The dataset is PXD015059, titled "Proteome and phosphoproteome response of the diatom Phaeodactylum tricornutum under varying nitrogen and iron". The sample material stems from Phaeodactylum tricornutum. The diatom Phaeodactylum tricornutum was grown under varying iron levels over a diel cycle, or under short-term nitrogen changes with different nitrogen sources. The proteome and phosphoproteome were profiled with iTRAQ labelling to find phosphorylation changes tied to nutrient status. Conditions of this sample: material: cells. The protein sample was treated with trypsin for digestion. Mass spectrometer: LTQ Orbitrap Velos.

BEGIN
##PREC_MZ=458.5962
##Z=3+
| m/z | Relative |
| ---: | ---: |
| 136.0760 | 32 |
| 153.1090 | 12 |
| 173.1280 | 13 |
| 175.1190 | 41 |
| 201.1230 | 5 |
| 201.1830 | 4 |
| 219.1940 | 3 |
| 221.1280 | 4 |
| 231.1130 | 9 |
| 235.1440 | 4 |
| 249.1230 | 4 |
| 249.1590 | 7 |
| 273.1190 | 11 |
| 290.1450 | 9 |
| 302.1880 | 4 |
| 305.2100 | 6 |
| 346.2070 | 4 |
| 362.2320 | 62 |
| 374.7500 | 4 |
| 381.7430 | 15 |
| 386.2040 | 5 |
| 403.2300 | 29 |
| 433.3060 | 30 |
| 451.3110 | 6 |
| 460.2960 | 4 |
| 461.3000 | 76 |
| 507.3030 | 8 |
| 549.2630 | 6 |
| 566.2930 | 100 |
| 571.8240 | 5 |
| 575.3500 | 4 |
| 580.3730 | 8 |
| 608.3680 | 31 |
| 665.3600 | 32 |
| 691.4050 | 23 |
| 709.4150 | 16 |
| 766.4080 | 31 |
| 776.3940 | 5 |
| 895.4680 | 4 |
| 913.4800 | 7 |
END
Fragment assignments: {"175.1190": "y1 +R", "290.1450": "y2 +D", "403.2300": "y3 +L", "566.2930": "y4 +Y", "665.3600": "y5 +V", "766.4080": "y6 +T", "913.4800": "y7 +F", "362.2320": "b1 +[iTRAQ8plex]-G", "461.3000": "b2 +V", "608.3680": "b3 +F", "709.4150": "b4 +T", "273.1190": "y2-NH3", "386.2040": "y3-NH3", "549.2630": "y4-NH3", "895.4680": "y7-H2O", "691.4050": "b4-H2O", "433.3060": "a2", "580.3730": "a3", "173.1280": "int. TV-CO", "201.1230": "int. TV", "221.1280": "int. FT-CO", "231.1130": "int. FT-H2O", "249.1230": "int. FT", "136.0760": "imm. Y", "305.2100": "whole tag"}
Peptide matches:
1. [iTRAQ8plex]-GVFTVYLDR, very strong, 99%
Matched intensity: 87%; Backbone bonds with an ion: 8 of 8; Source protein: C2 domain-containing protein (PTTT1_LOCUS33088, A0A8J9X5Q9); Protein positions: 2-10; Taxon: Phaeodactylum tricornutum; Measured neutral mass: 1372.767 Da; Order not fixed by the main ion series: none